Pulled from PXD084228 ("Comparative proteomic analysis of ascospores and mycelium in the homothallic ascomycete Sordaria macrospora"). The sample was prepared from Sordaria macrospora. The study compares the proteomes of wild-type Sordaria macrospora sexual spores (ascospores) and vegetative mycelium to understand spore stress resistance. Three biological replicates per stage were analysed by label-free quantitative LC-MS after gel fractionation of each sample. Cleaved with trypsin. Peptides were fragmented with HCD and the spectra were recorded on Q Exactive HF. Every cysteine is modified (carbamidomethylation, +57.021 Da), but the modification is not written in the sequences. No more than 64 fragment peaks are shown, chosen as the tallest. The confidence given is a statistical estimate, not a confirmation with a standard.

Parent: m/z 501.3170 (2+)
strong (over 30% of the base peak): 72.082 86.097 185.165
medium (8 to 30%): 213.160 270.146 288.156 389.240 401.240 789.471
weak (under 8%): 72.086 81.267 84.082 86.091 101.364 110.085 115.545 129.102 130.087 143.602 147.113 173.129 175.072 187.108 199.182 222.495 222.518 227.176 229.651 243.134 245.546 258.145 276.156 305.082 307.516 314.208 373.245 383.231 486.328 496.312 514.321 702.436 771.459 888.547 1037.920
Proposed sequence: LVSSLILEK, 0.99
Monoisotopic mass: 1000.6168 Da; Bonds covered: 6 of 8; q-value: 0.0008; Protein's organism: Sordaria macrospora; Neutral mass: 1000.619 Da; Order not shown by the fragments: S4-I6
Fragment ions: 86.097 immonium L/I | 185.165 a2 | 72.082 immonium V | 789.471 y7 | 389.240 y3 | 401.240 SSLI internal | 213.160 b2 | 288.156 SSL internal | 270.146 SSL-H2O internal | 276.156 y2 | 147.113 y1 | 227.176 LI internal | 258.145 y2-H2O | 129.102 y1-H2O | 84.082 immonium K-NH3 | 888.547 y8 | 243.134 LE internal | 175.072 SS internal | 130.087 y1-NH3 | 314.208 SLI internal | 771.459 y7-H2O | 199.182 LI-CO internal | 187.108 VS internal | 702.436 y6